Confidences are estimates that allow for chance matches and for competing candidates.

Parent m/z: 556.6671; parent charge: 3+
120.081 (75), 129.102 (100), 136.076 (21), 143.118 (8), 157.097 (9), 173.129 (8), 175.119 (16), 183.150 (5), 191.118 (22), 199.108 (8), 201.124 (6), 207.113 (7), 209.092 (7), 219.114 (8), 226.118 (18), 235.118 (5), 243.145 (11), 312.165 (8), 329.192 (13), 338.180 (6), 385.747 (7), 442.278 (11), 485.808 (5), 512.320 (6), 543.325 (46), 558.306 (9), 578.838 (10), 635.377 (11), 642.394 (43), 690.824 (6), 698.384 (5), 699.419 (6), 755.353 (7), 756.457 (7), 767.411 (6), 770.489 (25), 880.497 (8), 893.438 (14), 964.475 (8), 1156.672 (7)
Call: GVNKLADTVKVTIGPR
P(correct): 0.99
Chemical formula: C73H130N22O22
Calculated mass: 1666.9730 Da
Share of listed intensity explained: 63%
Cleavages seen: 10 of 15
From protein: Chaperonin GroEL (groL, A0ABY6IDB0)
Location: 18-33
Organism: Streptomyces peucetius
Precursor neutral mass: 1666.979 Da
Order not fixed by the main ion series: G1-V2, N3-K4, A6-D7, T8-V9, G14-P15
Assigned peaks:
ion	m/z
y1	175.119
y3	329.192
y4	442.278
y5	543.325
y6	642.394
y7	770.489
y7(2+)	385.747
y9(2+)	485.808
y11	1156.672
y11(2+)	578.838
y12(2+)	635.377
y14(2+)	756.457
b2	157.097
b5	512.320
b7	698.384
y3-17	312.165
b4-18(2+)	191.118
b9-18	880.497
a2	129.102
a3	243.145
internal TV-28	173.129
internal TV	201.124

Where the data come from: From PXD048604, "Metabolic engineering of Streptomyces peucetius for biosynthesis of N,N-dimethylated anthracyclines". The material is from Streptomyces peucetius subsp. caesius. Proteins were cut into peptides with trypsin. Fragmentation by HCD; spectra measured on Q Exactive HF.